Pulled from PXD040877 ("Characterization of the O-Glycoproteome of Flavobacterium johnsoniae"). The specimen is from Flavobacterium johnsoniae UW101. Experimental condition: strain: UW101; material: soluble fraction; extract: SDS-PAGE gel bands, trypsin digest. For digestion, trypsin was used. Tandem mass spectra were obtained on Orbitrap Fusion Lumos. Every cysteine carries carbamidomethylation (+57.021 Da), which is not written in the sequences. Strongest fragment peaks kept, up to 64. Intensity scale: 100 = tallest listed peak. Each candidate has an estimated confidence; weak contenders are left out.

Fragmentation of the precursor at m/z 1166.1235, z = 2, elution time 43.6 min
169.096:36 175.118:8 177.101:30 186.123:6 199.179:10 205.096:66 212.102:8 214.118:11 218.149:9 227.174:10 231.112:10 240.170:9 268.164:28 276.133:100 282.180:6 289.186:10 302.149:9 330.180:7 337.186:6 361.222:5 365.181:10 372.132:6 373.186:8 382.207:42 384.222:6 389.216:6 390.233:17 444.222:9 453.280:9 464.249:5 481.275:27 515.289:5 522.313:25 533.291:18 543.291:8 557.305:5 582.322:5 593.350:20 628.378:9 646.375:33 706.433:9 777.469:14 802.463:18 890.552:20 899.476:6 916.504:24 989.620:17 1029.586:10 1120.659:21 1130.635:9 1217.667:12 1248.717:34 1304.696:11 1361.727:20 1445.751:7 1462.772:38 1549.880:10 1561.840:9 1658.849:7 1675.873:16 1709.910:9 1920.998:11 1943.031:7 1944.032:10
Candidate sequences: {"GFALPAVNVTGSSTINGVLE(+14.02)TAAK": "fairly confident"}
Matched intensity: 67% | Bond coverage: 19 of 23 | From protein: Fructose-bisphosphate aldolase (Fjoh_1463, A5FJW7) | Residues: 26-49 | Taxon: Flavobacterium johnsoniae | Measured neutral mass: 2330.232 Da | Stretches of unproven order: G1-F2, P5-A6, G17-V18, A23-K24
Explained peaks: {"218.149": "y2", "289.186": "y3", "390.233": "y4", "533.291": "y5", "646.375": "y6", "802.463": "y8", "916.504": "y9", "1029.586": "y10", "1130.635": "y11", "1217.667": "y12", "1304.696": "y13", "1361.727": "y14", "1462.772": "y15", "1561.840": "y16", "1675.873": "y17", "1943.031": "y20", "205.096": "b2", "276.133": "b3", "389.216": "b4", "557.305": "b6", "899.476": "y9-NH3", "1445.751": "y15-NH3", "1658.849": "y17-NH3", "177.101": "a2", "361.222": "a4", "169.096": "PA internal", "186.123": "VN-CO internal", "214.118": "VN internal", "268.164": "PAV internal", "282.180": "ALP internal", "382.207": "PAVN internal", "384.222": "AVNV internal", "481.275": "PAVNV internal", "582.322": "PAVNVT internal", "1944.032": "y20 iso1"}